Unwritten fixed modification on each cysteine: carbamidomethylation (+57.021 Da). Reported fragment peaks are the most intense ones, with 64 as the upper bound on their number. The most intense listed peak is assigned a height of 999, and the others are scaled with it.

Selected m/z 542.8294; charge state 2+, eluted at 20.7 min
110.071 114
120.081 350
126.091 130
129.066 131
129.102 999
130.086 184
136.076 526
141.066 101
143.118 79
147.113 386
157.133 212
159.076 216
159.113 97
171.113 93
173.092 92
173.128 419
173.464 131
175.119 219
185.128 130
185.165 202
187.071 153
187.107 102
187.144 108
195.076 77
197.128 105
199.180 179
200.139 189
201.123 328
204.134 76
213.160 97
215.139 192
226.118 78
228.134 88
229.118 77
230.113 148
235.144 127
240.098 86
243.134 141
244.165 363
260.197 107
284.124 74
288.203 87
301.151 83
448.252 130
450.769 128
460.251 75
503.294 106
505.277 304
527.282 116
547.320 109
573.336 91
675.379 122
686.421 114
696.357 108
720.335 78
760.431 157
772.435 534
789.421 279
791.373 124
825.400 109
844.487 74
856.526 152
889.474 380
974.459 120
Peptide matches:
1. LAKPAVPFGGK (prob. 80%)
2. IAKPAVPFGGK (prob. 15%)
Ion assignments, taking the likeliest candidate:
- 147.113: y1
- 204.134: y2
- 505.277: y5
- 675.379: y7
- 772.435: y8
- 450.769: y9²⁺
- 185.128: b2
- 129.102: y1-H2O
- 130.086: y1-NH3
- 187.107: y2-NH3
- 157.133: a2
- 120.081: imm(F)

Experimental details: Digest: trypsin. Mass spectrometer Orbitrap Fusion, fragmentation HCD.